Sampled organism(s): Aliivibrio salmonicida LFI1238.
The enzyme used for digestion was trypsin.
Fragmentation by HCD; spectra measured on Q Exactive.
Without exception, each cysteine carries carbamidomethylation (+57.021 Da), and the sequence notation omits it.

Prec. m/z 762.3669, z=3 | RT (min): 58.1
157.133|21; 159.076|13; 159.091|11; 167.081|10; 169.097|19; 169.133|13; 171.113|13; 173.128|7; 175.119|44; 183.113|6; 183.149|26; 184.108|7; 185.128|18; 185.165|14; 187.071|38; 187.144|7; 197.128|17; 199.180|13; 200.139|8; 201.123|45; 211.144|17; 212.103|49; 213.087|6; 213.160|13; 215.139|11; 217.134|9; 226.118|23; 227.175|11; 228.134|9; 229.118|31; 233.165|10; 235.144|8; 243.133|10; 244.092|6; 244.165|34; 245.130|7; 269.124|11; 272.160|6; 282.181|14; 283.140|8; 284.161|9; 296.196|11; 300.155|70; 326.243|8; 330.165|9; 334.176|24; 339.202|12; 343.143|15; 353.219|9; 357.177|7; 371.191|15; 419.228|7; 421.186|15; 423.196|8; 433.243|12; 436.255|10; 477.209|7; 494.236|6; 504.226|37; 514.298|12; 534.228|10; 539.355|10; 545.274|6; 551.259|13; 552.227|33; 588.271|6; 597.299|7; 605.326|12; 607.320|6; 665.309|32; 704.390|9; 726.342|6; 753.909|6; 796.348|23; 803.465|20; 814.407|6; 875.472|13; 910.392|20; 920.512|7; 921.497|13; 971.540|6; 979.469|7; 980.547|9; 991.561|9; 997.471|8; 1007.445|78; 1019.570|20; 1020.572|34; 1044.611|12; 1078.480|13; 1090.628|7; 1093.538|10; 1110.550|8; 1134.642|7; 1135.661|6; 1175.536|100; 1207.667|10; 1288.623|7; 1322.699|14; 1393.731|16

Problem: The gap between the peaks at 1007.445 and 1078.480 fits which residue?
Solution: Spacing 71.035 -> alanine (A), residue mass 71.037.

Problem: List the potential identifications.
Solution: GELFGPNGPQLPAPNMLMMDR
Confidence: confident, 99%

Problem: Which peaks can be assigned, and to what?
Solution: 175.12 is y1, 421.19 is y3, 552.23 is y4, 665.31 is y5, 796.35 is y6, 910.39 is y7, 1007.45 is y8, 504.23 is y8²⁺, 1078.48 is y9, 1175.54 is y10, 588.27 is y10²⁺, 1288.62 is y11, 187.07 is b2, 300.16 is b3, 997.47 is b10, 1110.55 is b11, 979.47 is b10-H2O, 1093.54 is b11-NH3, 159.08 is a2, 272.16 is a3, 269.12 is int. GPN, 282.18 is int. LPA, 283.14 is int. GPQ, 339.20 is int. PQL, 343.14 is int. PNM, 436.26 is int. PQLP, 494.24 is int. PNGPQ, 607.32 is int. PNGPQL